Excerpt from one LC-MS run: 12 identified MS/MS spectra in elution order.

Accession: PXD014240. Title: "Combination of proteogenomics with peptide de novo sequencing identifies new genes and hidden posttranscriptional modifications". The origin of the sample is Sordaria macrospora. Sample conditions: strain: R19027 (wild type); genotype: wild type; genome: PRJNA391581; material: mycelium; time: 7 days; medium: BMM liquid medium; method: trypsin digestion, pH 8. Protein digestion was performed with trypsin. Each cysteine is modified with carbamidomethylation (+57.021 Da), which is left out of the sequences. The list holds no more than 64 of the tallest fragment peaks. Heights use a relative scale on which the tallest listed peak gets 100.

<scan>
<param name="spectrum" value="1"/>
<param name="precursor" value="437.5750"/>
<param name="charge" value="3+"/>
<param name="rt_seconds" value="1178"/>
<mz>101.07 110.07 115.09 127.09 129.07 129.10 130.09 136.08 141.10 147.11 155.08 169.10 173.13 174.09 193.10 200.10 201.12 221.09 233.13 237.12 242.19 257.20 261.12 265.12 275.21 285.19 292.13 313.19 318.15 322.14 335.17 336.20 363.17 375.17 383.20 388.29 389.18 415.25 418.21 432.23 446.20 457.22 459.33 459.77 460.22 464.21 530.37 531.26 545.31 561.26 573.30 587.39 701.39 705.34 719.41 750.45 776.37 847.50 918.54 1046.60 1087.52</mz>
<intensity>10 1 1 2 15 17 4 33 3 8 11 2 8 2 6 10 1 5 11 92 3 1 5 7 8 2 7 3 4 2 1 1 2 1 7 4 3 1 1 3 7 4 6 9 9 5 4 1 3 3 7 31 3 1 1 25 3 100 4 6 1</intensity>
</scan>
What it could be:
* TYGAAPYGAAIKK [99%]
Ion assignments: 129.07 (internal GA); 129.10 (y1-H2O); 130.09 (y1-NH3); 136.08 (immonium Y); 141.10 (internal AP-CO); 147.11 (y1); 169.10 (internal AP); 193.10 (internal YG-CO); 200.10 (internal GAA); 221.09 (internal YG); 233.13 (internal PY-CO); 237.12 (a2); 242.19 (internal IK); 257.20 (y2-H2O); 261.12 (internal PY); 265.12 (b2); 275.21 (y2); 292.13 (internal YGA); 313.19 (internal GAAI); 318.15 (internal PYG); 322.14 (b3); 363.17 (internal YGAA); 375.17 (b4-H2O); 388.29 (y3); 389.18 (internal APYG); 446.20 (b5-H2O); 459.33 (y4); 459.77 (y9^2); 460.22 (internal PYGAA); 464.21 (b5); 530.37 (y5); 561.26 (b6); 573.30 (internal PYGAAI); 587.39 (y6); 750.45 (y7); 847.50 (y8); 918.54 (y9); 1046.60 (y11)

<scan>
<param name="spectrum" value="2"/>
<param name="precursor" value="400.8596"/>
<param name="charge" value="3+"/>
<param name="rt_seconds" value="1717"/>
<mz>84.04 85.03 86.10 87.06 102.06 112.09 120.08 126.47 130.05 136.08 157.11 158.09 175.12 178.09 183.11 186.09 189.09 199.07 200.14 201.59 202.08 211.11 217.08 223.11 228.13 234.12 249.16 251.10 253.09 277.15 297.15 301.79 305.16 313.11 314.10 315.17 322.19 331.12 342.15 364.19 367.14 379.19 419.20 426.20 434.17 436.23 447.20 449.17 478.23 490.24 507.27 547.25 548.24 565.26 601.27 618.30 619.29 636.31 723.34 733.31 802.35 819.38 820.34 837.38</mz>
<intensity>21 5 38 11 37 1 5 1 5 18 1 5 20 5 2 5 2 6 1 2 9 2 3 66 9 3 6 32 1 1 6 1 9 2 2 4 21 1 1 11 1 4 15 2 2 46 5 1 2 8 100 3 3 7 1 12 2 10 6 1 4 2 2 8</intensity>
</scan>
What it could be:
* SYINSEANFR [99%]
Ion assignments: 84.04 (immonium E-H2O); 86.10 (immonium L/I); 87.06 (immonium N); 102.06 (immonium E); 112.09 (immonium R-NH3); 120.08 (immonium F); 136.08 (immonium Y); 157.11 (y1-H2O); 158.09 (y1-NH3); 175.12 (y1); 186.09 (internal AN); 189.09 (internal SE-CO); 199.07 (internal SE-H2O); 200.14 (internal IN-CO); 202.08 (internal NS); 217.08 (internal SE); 223.11 (a2); 228.13 (internal IN); 249.16 (internal YI-CO); 251.10 (b2); 277.15 (internal YI); 305.16 (y2-NH3); 313.11 (internal NSE-H2O); 315.17 (internal INS); 322.19 (y2); 331.12 (internal NSE); 364.19 (b3); 436.23 (y3); 478.23 (b4); 490.24 (y4-NH3); 507.27 (y4); 547.25 (b5-H2O); 548.24 (b5-NH3); 565.26 (b5); 618.30 (y5-H2O); 619.29 (y5-NH3); 636.31 (y5); 723.34 (y6); 837.38 (y7)

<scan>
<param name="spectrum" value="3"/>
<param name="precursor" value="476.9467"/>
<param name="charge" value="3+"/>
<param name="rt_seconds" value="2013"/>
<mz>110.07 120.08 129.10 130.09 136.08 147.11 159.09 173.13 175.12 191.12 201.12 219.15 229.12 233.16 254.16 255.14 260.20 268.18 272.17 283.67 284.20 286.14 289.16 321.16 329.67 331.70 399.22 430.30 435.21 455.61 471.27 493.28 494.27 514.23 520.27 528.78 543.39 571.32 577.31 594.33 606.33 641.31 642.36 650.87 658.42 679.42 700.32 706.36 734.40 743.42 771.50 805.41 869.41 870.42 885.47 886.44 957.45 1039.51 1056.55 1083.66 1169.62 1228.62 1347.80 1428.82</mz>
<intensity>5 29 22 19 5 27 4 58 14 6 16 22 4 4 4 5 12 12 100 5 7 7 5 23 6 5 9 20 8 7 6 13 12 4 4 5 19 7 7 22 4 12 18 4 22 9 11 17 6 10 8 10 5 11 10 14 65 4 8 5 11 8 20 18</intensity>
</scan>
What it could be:
* KRPEM(ox)IDIGLIK [99%]
Ion assignments: 129.10 (y1-H2O); 130.09 (y1-NH3); 147.11 (y1); 260.20 (y2); 268.18 (b2-NH3); 284.20 (internal IGL); 286.14 (internal DIG); 321.16 (b5-NH3^2); 329.67 (b5^2); 399.22 (internal IDIG); 430.30 (y4); 435.21 (b7-NH3^2); 455.61 (prec-CH4SO^3); 471.27 (prec-NH3^3); 493.28 (b4-H2O); 494.27 (b4-NH3); 520.27 (b9-NH3^2); 528.78 (b9^2); 543.39 (y5); 594.33 (b5-CH4SO); 641.31 (b5-NH3); 642.36 (y11-NH3^2); 650.87 (y11^2); 658.42 (y6); 771.50 (y7); 869.41 (b7-NH3); 886.44 (b7); 1039.51 (b9-NH3); 1056.55 (b9); 1169.62 (b10); 1428.82 (prec)

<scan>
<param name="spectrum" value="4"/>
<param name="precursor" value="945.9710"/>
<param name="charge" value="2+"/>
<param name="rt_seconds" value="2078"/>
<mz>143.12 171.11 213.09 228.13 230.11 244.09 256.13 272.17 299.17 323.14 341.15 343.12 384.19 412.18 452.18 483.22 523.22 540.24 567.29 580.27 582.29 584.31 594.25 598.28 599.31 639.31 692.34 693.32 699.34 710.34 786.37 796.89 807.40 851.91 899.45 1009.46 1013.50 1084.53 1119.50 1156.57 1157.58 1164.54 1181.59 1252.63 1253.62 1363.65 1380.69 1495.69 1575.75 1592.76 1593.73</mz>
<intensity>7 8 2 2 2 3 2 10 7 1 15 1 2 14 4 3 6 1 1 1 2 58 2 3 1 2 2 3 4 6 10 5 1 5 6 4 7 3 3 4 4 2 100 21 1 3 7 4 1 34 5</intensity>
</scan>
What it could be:
* AVQPDQAPANLSDPSQPR [99%]
Ion assignments: 143.12 (a2); 171.11 (b2); 213.09 (internal PD); 228.13 (internal VQ); 244.09 (internal DQ); 272.17 (y2); 299.17 (b3); 341.15 (internal QPD); 412.18 (internal PDQA); 567.29 (y5-NH3); 580.27 (internal PDQAPA); 582.29 (y11-H2O^2); 584.31 (y5); 598.28 (internal PANLSD); 639.31 (b6); 692.34 (b7-H2O); 693.32 (b7-NH3); 699.34 (y6); 710.34 (b7); 786.37 (y7); 796.89 (y15^2); 807.40 (b8); 851.91 (y16-H2O^2); 899.45 (y8); 1013.50 (y9); 1084.53 (y10); 1181.59 (y11); 1252.63 (y12); 1363.65 (y13-NH3); 1380.69 (y13); 1575.75 (y15-NH3); 1592.76 (y15)

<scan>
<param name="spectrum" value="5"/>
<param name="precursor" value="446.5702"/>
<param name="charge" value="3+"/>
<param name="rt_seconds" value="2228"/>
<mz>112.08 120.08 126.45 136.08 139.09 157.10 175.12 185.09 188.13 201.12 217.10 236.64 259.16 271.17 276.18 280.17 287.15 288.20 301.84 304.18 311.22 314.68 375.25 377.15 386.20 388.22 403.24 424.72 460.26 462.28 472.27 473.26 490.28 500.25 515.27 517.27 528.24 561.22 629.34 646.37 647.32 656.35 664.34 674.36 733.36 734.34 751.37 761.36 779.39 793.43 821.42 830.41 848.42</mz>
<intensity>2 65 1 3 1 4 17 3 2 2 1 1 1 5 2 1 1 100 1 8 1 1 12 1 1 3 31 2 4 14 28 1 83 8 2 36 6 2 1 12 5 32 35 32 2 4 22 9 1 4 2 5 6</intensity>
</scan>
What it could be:
* RFVSPSFNDIR [99%]
Ion assignments: 120.08 (immonium F); 157.10 (internal SP-CO); 175.12 (y1); 185.09 (internal SP); 236.64 (b4-H2O^2); 271.17 (y2-NH3); 276.18 (a2); 287.15 (b2-NH3); 288.20 (y2); 304.18 (b2); 375.25 (a3); 377.15 (internal FND); 386.20 (y3-NH3); 403.24 (b3); 424.72 (y7^2); 462.28 (a4); 472.27 (b4-H2O); 490.28 (b4); 500.25 (y4-NH3); 517.27 (y4); 646.37 (a6); 647.32 (y5-NH3); 656.35 (b6-H2O); 664.34 (y5); 674.36 (b6); 733.36 (y6-H2O); 734.34 (y6-NH3); 751.37 (y6); 830.41 (y7-H2O); 848.42 (y7)

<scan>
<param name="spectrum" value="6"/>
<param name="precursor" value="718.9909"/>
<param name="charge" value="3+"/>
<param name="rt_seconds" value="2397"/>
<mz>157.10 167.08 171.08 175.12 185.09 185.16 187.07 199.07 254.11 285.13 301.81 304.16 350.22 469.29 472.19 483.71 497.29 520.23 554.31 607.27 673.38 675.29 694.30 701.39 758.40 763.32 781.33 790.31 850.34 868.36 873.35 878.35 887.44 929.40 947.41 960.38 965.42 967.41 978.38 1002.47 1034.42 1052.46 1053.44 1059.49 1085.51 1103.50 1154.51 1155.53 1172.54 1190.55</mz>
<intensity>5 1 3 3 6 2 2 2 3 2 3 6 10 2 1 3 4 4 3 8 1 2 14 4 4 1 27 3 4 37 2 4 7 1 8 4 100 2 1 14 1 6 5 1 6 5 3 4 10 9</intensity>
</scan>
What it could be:
* LVHFGFGEDTSPSSSSSEER [99%]
Ion assignments: 157.10 (internal SP-CO); 167.08 (internal SP-H2O); 175.12 (y1); 185.09 (internal SP); 185.16 (a2); 187.07 (internal GE); 285.13 (internal HF); 304.16 (y2); 350.22 (b3); 469.29 (a4); 497.29 (b4); 520.23 (y4); 554.31 (b5); 607.27 (y5); 673.38 (a6); 694.30 (y6); 701.39 (b6); 758.40 (b7); 763.32 (y7-H2O); 781.33 (y7); 850.34 (y8-H2O); 868.36 (y8); 887.44 (b8); 947.41 (y9-H2O); 965.42 (y9); 1002.47 (b9); 1034.42 (y10-H2O); 1052.46 (y10); 1085.51 (b10-H2O); 1103.50 (b10); 1172.54 (b11-H2O); 1190.55 (b11)

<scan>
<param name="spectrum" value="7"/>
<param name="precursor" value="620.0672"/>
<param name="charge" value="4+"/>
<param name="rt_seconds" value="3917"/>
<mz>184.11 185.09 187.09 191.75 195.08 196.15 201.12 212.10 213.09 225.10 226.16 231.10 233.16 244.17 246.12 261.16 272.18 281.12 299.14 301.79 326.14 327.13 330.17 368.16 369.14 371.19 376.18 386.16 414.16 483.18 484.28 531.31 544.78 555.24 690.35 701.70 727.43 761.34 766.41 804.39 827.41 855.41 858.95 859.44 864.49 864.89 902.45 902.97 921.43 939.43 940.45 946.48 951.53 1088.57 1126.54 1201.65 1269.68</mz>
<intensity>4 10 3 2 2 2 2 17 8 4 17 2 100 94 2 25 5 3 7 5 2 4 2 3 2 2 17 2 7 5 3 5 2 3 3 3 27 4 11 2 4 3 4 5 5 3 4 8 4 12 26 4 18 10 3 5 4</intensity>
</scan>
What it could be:
* FLDPNSSWTEVLHSHPVSSIPK [90%]
Ion assignments: 184.11 (internal PN-CO); 185.09 (internal DP-CO); 201.12 (internal SI); 212.10 (internal PN); 213.09 (internal DP); 225.10 (internal HS); 226.16 (y2-H2O); 231.10 (internal TE); 233.16 (a2); 244.17 (y2); 261.16 (b2); 281.12 (internal PNS-H2O); 299.14 (internal PNS); 327.13 (internal DPN); 330.17 (internal TEV); 371.19 (internal PVSS); 376.18 (b3); 386.16 (internal PNSS); 414.16 (internal DPNS); 484.28 (internal PVSSI); 531.31 (y5); 727.43 (y7); 761.34 (b7); 858.95 (y15^2); 864.49 (y8); 951.53 (y9); 1088.57 (y10); 1201.65 (y11)

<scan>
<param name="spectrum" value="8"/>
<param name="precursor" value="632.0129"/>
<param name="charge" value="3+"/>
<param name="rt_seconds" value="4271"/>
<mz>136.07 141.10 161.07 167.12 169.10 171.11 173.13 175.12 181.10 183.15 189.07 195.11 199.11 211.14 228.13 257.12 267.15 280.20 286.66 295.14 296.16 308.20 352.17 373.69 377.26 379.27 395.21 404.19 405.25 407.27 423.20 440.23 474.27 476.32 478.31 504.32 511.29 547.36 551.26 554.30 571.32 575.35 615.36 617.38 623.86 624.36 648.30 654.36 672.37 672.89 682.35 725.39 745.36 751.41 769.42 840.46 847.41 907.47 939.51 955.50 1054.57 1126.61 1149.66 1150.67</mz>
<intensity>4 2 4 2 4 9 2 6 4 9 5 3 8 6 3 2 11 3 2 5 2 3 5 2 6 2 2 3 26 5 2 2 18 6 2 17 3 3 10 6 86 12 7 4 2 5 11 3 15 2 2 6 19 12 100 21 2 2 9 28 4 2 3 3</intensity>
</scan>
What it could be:
* FFGAQPPPLVAPTPPTTR [99%]
Ion assignments: 141.10 (internal AP-CO); 167.12 (internal PP-CO); 169.10 (internal AP); 171.11 (internal VA); 175.12 (y1); 181.10 (internal PT-H2O); 183.15 (internal PL-CO); 195.11 (internal PP); 199.11 (internal PT); 211.14 (internal PL); 257.12 (internal GAQ); 267.15 (a2); 295.14 (b2); 308.20 (internal PPL); 352.17 (b3); 395.21 (a4); 404.19 (internal FGAQ); 405.25 (internal PPPL); 407.27 (internal PPLV); 423.20 (b4); 474.27 (y4); 504.32 (internal PPPLV); 551.26 (b5); 554.30 (y5-NH3); 571.32 (y5); 575.35 (internal PPPLVA); 623.86 (y12^2); 654.36 (y6-H2O); 672.37 (y6); 745.36 (b7); 751.41 (y7-H2O); 769.42 (y7); 840.46 (y8); 939.51 (y9); 955.50 (b9); 1054.57 (b10); 1149.66 (y11); 1150.67 (y11 iso1)

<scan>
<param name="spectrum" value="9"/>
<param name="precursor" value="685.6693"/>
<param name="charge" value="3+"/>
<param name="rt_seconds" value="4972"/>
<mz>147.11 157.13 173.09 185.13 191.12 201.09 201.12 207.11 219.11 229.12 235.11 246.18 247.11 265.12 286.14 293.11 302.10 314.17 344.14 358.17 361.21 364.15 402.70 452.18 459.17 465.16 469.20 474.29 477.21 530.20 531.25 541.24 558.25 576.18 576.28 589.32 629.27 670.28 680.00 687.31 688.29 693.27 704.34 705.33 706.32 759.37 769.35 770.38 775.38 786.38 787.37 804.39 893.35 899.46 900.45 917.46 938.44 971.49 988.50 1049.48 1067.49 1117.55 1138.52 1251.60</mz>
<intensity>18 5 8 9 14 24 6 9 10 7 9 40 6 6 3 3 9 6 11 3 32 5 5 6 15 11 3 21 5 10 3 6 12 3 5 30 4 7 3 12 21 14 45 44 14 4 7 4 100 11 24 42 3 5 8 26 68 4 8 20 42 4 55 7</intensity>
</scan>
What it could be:
* FASNGVEVLAEYADDIDVK [99%]
Ion assignments: 147.11 (y1); 157.13 (internal LA-CO); 173.09 (internal AE-CO); 185.13 (internal LA); 191.12 (a2); 201.09 (internal AE); 201.12 (internal VE-CO); 207.11 (internal YA-CO); 219.11 (b2); 229.12 (internal VE); 235.11 (internal YA); 246.18 (y2); 265.12 (internal EY-CO); 286.14 (internal GVE); 293.11 (internal EY); 302.10 (internal ADD); 314.17 (internal LAE); 344.14 (internal DDI); 358.17 (internal SNGV); 361.21 (y3); 364.15 (internal AEY); 459.17 (internal DDID); 465.16 (internal YADD); 474.29 (y4); 477.21 (b5); 576.28 (b6); 589.32 (y5); 687.31 (b7-H2O); 688.29 (b7-NH3); 704.34 (y6); 775.38 (y7); 786.38 (b8-H2O); 787.37 (b8-NH3); 804.39 (b8); 899.46 (b9-H2O); 900.45 (b9-NH3); 917.46 (b9); 938.44 (y8); 971.49 (b10-NH3); 1049.48 (y9-H2O); 1067.49 (y9); 1117.55 (b11); 1138.52 (y10); 1251.60 (y11)

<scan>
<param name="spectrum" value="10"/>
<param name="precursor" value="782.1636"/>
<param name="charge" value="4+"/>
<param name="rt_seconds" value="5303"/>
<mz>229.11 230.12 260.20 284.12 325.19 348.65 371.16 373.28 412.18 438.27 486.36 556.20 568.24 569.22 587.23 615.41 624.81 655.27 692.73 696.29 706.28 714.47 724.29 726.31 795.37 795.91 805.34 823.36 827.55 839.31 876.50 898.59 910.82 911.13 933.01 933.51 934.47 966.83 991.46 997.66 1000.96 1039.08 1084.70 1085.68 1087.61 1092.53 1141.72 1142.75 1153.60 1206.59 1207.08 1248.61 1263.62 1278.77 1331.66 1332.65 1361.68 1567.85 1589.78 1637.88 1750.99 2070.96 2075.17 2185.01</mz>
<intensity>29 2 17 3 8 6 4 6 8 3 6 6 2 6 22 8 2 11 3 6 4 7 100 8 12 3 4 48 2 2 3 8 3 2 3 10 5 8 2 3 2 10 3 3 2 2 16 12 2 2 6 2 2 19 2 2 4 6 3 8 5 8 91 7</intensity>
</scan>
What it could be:
* IDPASDTDHVPLNLACQHGSVAIVELLLK [99%]
Ion assignments: 260.20 (y2); 284.12 (internal DPA); 325.19 (internal PLN); 371.16 (internal DPAS); 373.28 (y3); 438.27 (internal PLNL); 486.36 (y4); 587.23 (internal PASDTD); 615.41 (y5); 714.47 (y6); 827.55 (y7); 898.59 (y8); 933.01 (y17^2); 997.66 (y9); 1084.70 (y10); 1087.61 (y20^2); 1141.72 (y11); 1206.59 (b23^2); 1278.77 (y12); 1637.88 (y15); 1750.99 (y16); 2075.17 (y19)

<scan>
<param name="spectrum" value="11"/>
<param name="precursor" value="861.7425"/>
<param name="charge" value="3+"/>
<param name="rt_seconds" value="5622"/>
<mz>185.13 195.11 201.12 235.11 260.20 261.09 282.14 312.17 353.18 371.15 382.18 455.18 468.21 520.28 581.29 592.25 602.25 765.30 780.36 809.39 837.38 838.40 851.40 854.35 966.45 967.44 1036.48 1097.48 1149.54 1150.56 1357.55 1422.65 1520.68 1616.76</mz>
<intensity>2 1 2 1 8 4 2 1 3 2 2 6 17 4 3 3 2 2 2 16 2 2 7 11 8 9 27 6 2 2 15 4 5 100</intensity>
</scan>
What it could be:
* EDLDFYAIPPSADIGQAEMMEIK [90%]
Ion assignments: 185.13 (internal AI); 195.11 (internal PP); 235.11 (internal YA); 260.20 (y2); 261.09 (internal EM); 282.14 (internal PPS); 353.18 (internal PPSA); 371.15 (internal PSAD); 382.18 (internal FYA); 455.18 (b4-H2O); 468.21 (internal PPSAD); 520.28 (y4); 581.29 (internal PPSADI); 602.25 (b5-H2O); 765.30 (b6-H2O); 780.36 (y6); 851.40 (y7); 854.35 (b7); 967.44 (b8); 1036.48 (y9); 1422.65 (y13); 1616.76 (y15)

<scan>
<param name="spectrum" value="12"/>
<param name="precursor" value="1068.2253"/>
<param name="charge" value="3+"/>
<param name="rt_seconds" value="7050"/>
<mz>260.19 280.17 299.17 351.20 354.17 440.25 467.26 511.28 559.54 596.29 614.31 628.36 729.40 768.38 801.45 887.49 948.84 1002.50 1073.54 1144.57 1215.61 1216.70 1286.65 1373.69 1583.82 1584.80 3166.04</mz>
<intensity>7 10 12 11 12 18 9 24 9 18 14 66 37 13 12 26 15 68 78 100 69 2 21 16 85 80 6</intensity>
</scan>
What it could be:
* NALESVATSITSNFLAPLSAAAADSATGPDVLK [90%]
Ion assignments: 260.19 (y2); 299.17 (b3); 440.25 (internal PLSAA); 511.28 (internal PLSAAA); 596.29 (b6-H2O); 614.31 (b6); 628.36 (y6); 729.40 (y7); 768.38 (b8-H2O); 887.49 (y9); 1002.50 (y10); 1073.54 (y11); 1144.57 (y12); 1215.61 (y13); 1286.65 (y14); 1373.69 (y15); 1583.82 (y17)